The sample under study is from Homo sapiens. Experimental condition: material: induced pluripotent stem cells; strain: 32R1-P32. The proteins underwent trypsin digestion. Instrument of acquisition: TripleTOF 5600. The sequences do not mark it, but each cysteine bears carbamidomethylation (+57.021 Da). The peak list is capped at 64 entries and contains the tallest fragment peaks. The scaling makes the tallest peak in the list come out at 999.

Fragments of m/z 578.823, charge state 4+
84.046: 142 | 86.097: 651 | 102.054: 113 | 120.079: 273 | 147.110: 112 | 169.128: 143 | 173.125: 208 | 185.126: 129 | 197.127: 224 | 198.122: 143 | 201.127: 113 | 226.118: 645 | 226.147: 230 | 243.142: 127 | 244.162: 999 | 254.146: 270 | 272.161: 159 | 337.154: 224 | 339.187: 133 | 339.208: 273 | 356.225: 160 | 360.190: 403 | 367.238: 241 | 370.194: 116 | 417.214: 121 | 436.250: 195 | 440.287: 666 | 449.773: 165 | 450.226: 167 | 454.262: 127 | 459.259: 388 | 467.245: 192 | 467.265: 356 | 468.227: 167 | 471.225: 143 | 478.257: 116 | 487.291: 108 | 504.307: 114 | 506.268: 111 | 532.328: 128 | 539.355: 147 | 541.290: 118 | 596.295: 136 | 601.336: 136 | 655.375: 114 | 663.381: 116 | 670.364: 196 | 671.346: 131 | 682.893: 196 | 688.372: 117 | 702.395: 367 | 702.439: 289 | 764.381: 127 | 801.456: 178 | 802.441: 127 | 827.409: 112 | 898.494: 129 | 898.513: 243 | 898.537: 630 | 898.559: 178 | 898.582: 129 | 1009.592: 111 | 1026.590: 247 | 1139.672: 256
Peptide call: LASLFSSLEPQIQPVYVPVPK (confidence 90%)
Formula: C110H174N24O30
Annotated peaks: 147.110 y1 +K; 244.162 y2 +P; 440.287 y4 +PV; 539.355 y5 +V; 898.537 y8 +PVY; 449.773 y8++; 1026.590 y9 +Q; 1139.672 y10 +I; 682.893 y12++ +PQ; 185.126 b2 +LA; 272.161 b3 +S; 254.146 b3-H2O; 367.238 b4-H2O; 601.336 b6-H2O; 688.372 b7-H2O; 801.456 b8-H2O; 360.190 int. PVY; 459.259 int. PVYV; 655.375 int. PVYVPV; 663.381 int. PQIQPV; 86.097 imm(L/I); 102.054 imm(E); 120.079 imm(F)